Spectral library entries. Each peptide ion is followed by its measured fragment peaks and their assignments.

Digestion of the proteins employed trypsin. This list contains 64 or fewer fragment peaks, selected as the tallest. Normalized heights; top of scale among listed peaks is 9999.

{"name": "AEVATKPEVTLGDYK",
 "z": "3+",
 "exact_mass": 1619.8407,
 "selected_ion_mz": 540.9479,
 "mass_to_charge": [1420.756, 1321.687, 1436.649, 1021.516, 710.872, 696.348, 310.171, 1619.853, 1549.792, 637.295, 482.223, 633.336, 626.332, 575.308, 1531.814, 482.212, 1585.836, 517.247, 718.897, 1601.818, 596.308, 595.303, 625.828, 1101.590, 1303.691, 1402.744, 511.278, 1131.590, 807.327, 365.177, 717.879, 737.380, 1012.532, 725.390, 511.263, 500.226, 511.950, 421.191, 474.591, 230.143, 299.676, 775.357, 701.860, 454.257, 920.401, 294.161, 553.282, 795.410, 331.163, 437.160, 718.391, 505.936, 435.564, 826.461, 617.328, 709.344, 715.867, 826.420, 313.674, 356.154, 359.079, 1112.588, 669.273, 829.447],
 "relInt": [9999, 8456, 7280, 3061, 2788, 2182, 1774, 1728, 1428, 1346, 1296, 1128, 1023, 1009, 1005, 978, 909, 864, 841, 841, 837, 755, 741, 718, 700, 677, 668, 605, 568, 550, 496, 473, 441, 437, 423, 409, 409, 405, 400, 382, 377, 359, 350, 346, 341, 337, 327, 323, 314, 314, 314, 309, 291, 291, 287, 282, 282, 282, 277, 268, 268, 268, 264, 264],
 "label": ["y13", "y12", "", "y9", "y13++", "y6", "y2", "", "y14", "", "y4", "", "y11++ isotope", "y10++", "", "", "", "", "", "", "", "y5", "y11++", "", "y12-H2O", "y13-H2O", "", "y10-H2O", "", "", "", "", "", "", "y9++", "", "", "", "", "", "", "", "", "", "", "", "", "y7", "", "", "", "", "", "", "", "", "", "b8", "", "", "", "", "", ""]}
ID confidence: confident, 99%

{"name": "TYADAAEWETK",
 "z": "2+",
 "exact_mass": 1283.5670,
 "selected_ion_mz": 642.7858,
 "mass_to_charge": [1020.459, 237.119, 949.423, 763.359, 1284.559, 265.113, 834.395, 692.322, 563.278, 1183.512, 336.151, 451.176, 458.186, 238.115, 350.131, 1006.406, 433.166, 494.219, 575.242, 522.214, 593.248, 773.308, 207.112, 971.385, 318.140, 451.157, 1002.452, 1183.529, 288.132, 702.268, 634.246, 764.341, 573.221, 405.175, 963.157, 258.112, 458.209, 243.095, 421.171, 258.104, 624.770, 620.775, 399.164, 633.777, 599.299, 319.152, 852.351, 480.167, 612.760, 816.377, 931.413, 620.273, 697.412, 631.317, 516.202, 413.174, 602.351, 621.245, 377.201, 522.237, 284.119, 471.203, 237.180, 351.152],
 "relInt": [9999, 7475, 4919, 3733, 3679, 2702, 2483, 2433, 2420, 2033, 1636, 1496, 987, 978, 939, 923, 762, 753, 614, 484, 475, 468, 440, 383, 377, 323, 316, 307, 294, 275, 263, 256, 250, 244, 244, 240, 240, 237, 237, 234, 234, 218, 215, 215, 212, 209, 209, 206, 206, 206, 206, 202, 202, 199, 196, 190, 187, 187, 180, 180, 177, 177, 174, 171],
 "label": ["y9", "a2", "y8", "y6", "precursor", "b2", "y7", "y5", "y4", "", "b3", "b4", "", "", "internal YAD", "", "b4-H2O", "a5", "b6-H2O", "b5", "b6", "", "", "", "b3-H2O", "", "y9-H2O", "y10", "", "", "", "", "", "", "", "", "", "", "internal YADA", "", "", "", "", "precursor-H2O++", "", "", "", "", "", "y7-H2O", "y8-H2O", "", "", "", "internal AEWE", "", "", "", "y3", "", "", "", "", ""]}
ID confidence: confident, 99%